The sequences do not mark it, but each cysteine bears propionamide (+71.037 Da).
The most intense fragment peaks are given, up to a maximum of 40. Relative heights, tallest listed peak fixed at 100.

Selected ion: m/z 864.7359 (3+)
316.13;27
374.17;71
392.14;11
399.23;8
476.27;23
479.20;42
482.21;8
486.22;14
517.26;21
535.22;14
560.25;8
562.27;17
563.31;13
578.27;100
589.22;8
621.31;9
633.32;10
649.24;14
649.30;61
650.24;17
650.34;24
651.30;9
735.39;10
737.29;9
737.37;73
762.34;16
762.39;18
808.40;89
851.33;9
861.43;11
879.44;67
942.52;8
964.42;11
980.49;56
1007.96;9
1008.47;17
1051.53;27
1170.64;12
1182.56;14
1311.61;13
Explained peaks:
ion	m/z
y4	476.27
y5 +S	563.31
y6 +S	650.34
y7 +S	737.37
y8 +A	808.40
y9 +A	879.44
y10 +T	980.49
y11 +A	1051.53
y12 +M	1182.56
y13 +E	1311.61
y19²⁺	1007.96
b2 +(fo)-LC	316.13
b3 +Y	479.20
b4 +V	578.27
b5 +A	649.30
b6 +L	762.39
y6-NH3	633.32
y9-H2O	861.43
y11-H2O²⁺	517.26
b4-H2O	560.25
a5	621.31
int. VALD	399.23
y19²⁺ M+1	1008.47
First choice: (fo)-LCYVALDFEQEMATAASSSSLEK
ID confidence: 90%
Lower-ranked matches: none found
Modifications: formylation on the N-terminus
Molecular formula: C111H174N26O41S2
Bond coverage: 15 of 22

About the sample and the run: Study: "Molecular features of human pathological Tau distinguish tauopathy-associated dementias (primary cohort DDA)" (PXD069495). The biological material was derived from Homo sapiens. Sample conditions: material: cerebral cortex; clinical group: chronic traumatic encephalopathy; extract: sarkosyl-insoluble fraction. The protease used was trypsin. Recorded on timsTOF Pro.